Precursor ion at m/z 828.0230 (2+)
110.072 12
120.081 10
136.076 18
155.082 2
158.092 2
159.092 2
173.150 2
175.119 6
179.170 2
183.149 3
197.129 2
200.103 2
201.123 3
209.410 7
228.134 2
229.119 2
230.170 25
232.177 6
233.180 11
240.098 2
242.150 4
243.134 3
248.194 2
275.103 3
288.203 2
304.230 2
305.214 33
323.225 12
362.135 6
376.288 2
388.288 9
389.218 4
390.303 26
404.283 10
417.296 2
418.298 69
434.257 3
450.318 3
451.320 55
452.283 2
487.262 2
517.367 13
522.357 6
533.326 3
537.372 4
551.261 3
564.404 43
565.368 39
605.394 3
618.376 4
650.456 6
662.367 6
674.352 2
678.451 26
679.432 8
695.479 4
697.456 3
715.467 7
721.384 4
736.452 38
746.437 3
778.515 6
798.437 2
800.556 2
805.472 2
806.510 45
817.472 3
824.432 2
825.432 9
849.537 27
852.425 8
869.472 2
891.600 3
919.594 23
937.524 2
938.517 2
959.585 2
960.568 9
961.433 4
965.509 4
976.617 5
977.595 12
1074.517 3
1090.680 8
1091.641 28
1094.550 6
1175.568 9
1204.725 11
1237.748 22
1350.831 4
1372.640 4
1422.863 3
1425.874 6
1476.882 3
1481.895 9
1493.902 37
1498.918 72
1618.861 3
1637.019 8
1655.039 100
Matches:
  (tmtpro)-IFLQIGDIK(tmtpro) (99%)
Mods: a TMTpro tag on the N-terminus and a TMTpro tag on K9 | Chemical formula: C66[13C]14H133N13[15N]4O19 | Error: -0.0 ppm | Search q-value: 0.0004 | Protein match: Trafficking protein particle complex subunit 12 (TRAPPC12, A0A9F5IHJ2) | Location: 657-665 | Taxon: Python bivittatus | Stretches of unproven order: none
Marked peaks: 120.08 [immonium F], 201.12 [internal DI-28], 229.12 [internal DI], 242.15 [internal LQ], 305.21 [cleaved tag], 389.22 [internal FLQ], 390.30 [a1], 418.30 [b1], 451.32 [y1], 537.37 [a2], 564.40 [y2], 565.37 [b2], 650.46 [a3], 678.45 [b3], 679.43 [y3], 736.45 [y4], 778.52 [a4], 806.51 [b4], 849.54 [y5], 891.60 [a5], 919.59 [b5], 959.59 [b6-17], 960.57 [y6-17], 976.62 [b6], 977.60 [y6], 1090.68 [y7], 1091.64 [b7], 1204.73 [b8], 1237.75 [y8], 1655.04 [precursor]

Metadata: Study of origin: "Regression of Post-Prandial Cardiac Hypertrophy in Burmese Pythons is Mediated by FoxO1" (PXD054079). Species of origin: Python bivittatus. The sample: material: heart ventricle tissue; mixed: pooled feeding timepoints (TMT multiplex). The sample was digested using trypsin. The mass spectrometer used for acquisition was Q Exactive HF-X. Peaks come from MaxQuant's processed lists, in which most multiply charged fragments are given as 1+.